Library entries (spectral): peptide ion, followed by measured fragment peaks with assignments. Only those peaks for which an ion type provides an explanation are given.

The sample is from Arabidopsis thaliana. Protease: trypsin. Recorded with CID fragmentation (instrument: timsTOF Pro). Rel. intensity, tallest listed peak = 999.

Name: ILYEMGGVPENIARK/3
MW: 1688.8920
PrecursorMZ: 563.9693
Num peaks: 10
414.238 138 y7^2+
586.324 259 y11^2+
601.387 567 y5
650.844 119 y12^2+
730.432 475 y6
732.373 308 y13^2+
764.382 88 b7
827.488 999 y7
1040.577 185 y10
1171.635 97 y11
Confidence in the match: very strong

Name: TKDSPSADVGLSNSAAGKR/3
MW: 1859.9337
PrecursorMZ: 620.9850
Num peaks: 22
360.242 131 y3
395.717 83 y8^2+
401.690 49 b8^2+
431.281 165 y4
432.210 167 b4
502.311 174 y5
530.307 273 y11^2+
589.349 283 y6
686.369 182 y7-NH3
687.346 73 b7
703.390 105 y7
715.383 249 y15^2+
773.409 92 y8-NH3
790.424 561 y8
802.364 158 b8
901.422 82 b9
903.503 132 y9
958.472 138 b10
960.535 358 y10
1516.797 264 y16
1631.805 224 y17
1860.967 999 precursor
Confidence in the match: very strong